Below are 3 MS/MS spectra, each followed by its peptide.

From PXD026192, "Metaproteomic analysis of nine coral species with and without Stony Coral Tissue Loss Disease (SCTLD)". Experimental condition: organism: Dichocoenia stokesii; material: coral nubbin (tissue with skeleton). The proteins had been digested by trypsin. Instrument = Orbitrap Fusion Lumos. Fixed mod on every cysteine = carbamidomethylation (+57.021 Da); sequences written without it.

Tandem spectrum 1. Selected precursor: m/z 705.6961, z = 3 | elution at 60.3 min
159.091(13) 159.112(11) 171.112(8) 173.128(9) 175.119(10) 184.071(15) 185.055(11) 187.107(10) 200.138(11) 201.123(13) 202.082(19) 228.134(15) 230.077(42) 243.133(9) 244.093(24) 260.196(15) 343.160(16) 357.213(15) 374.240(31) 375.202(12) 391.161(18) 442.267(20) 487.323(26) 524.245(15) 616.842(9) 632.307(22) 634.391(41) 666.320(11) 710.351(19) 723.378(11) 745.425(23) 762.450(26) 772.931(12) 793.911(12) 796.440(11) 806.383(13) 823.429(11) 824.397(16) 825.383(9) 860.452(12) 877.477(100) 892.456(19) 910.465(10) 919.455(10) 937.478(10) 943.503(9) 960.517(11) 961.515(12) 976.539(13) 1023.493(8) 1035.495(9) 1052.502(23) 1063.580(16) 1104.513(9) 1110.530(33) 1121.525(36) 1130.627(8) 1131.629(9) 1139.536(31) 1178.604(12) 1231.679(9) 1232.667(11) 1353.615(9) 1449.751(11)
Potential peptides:
1. NDLSVHGTLDSVDQFLNIK (prob. 99%)
Mods: none
Fragment ions: {"877.48": "y7", "230.08": "b2", "634.39": "y5", "1121.53": "b11-H2O", "1139.54": "b11", "374.24": "y3", "487.32": "y4", "762.45": "y6", "244.09": "int. DQ", "745.43": "y6-NH3", "1052.50": "b10", "202.08": "a2", "391.16": "int. DQF", "343.16": "b3", "824.40": "b8", "1063.58": "y9", "260.20": "y2", "357.21": "y3-NH3", "228.13": "int. LN", "806.38": "b8-H2O", "201.12": "int. LS", "976.54": "y8", "860.45": "y7-NH3", "793.91": "y14^2+", "1178.60": "y10", "375.20": "int. FLN", "1449.75": "y13", "159.11": "int. SV-CO", "200.14": "int. LN-CO", "666.32": "b6", "937.48": "b9", "187.11": "int. SV", "919.46": "b9-H2O", "943.50": "y17^2+", "1353.62": "b13", "173.13": "int. LS-CO"}

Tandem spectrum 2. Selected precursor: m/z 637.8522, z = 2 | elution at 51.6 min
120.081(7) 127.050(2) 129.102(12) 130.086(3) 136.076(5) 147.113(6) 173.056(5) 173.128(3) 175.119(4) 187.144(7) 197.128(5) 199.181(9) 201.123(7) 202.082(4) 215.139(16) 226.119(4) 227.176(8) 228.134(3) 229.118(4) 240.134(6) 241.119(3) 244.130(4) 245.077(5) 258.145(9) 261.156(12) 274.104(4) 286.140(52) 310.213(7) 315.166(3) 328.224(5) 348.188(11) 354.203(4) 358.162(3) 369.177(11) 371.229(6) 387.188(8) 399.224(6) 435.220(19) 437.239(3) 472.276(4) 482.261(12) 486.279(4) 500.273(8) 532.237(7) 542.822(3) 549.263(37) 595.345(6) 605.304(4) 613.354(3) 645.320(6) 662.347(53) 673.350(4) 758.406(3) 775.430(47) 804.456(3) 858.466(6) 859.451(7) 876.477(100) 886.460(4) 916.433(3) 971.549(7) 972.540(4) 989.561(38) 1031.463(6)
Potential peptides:
1. GDILTLLNSSNK (prob. 99%)
Mods: none
Fragment ions: {"876.48": "y8", "662.35": "y6", "286.14": "b3", "775.43": "y7", "989.56": "y9", "549.26": "y5", "435.22": "y4", "215.14": "int. LT", "129.10": "y1-H2O", "482.26": "b5-H2O", "261.16": "y2", "348.19": "y3", "199.18": "int. IL-CO", "258.15": "a3", "227.18": "int. IL", "500.27": "b5", "971.55": "y9-H2O", "532.24": "y5-NH3", "310.21": "int. ILT-H2O", "859.45": "y8-NH3", "187.14": "int. LT-CO", "201.12": "int. DI-CO", "147.11": "y1", "595.35": "b6-H2O", "399.22": "b4", "645.32": "y6-NH3", "858.47": "y8-H2O", "371.23": "a4", "328.22": "int. ILT", "173.06": "b2", "197.13": "int. LT-H2O", "202.08": "int. NS", "229.12": "int. DI", "972.54": "y9-NH3", "486.28": "y9-H2O^2+", "244.13": "y2-NH3", "472.28": "a5", "758.41": "y7-NH3", "130.09": "y1-NH3", "542.82": "y10-H2O^2+", "228.13": "int. LN", "613.35": "b6", "315.17": "int. LNS"}

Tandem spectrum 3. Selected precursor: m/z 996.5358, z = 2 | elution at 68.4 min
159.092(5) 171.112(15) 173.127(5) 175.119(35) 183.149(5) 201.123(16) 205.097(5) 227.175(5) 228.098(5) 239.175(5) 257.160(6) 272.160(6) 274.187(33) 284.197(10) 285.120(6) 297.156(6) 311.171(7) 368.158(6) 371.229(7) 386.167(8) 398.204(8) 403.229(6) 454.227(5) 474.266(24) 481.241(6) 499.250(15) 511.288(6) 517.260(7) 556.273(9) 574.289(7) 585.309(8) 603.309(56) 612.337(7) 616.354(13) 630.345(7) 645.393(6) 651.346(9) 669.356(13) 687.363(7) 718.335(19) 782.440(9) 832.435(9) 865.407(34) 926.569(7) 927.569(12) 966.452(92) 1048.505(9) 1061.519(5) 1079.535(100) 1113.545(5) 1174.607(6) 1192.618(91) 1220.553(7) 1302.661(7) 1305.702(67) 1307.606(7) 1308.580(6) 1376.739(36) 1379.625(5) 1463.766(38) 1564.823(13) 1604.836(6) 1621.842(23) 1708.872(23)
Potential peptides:
1. GILSGTSALLLTFDEAEVR (prob. 99%)
Mods: none
Fragment ions: {"1079.54": "y9", "966.45": "y8", "1192.62": "y10", "1305.70": "y11", "603.31": "y5", "1463.77": "y13", "1376.74": "y12", "175.12": "y1", "865.41": "y7", "274.19": "y2", "474.27": "y4", "1621.84": "y15", "1708.87": "y16", "718.34": "y6", "201.12": "int. LS", "171.11": "b2", "1564.82": "y14", "669.36": "b8-H2O", "284.20": "b3", "782.44": "b9-H2O", "687.36": "b8", "371.23": "b4", "403.23": "y3", "272.16": "int. SAL", "257.16": "y2-NH3", "511.29": "b6-H2O", "1174.61": "y10-H2O", "1061.52": "y9-H2O", "173.13": "int. LS-CO", "227.18": "int. IL"}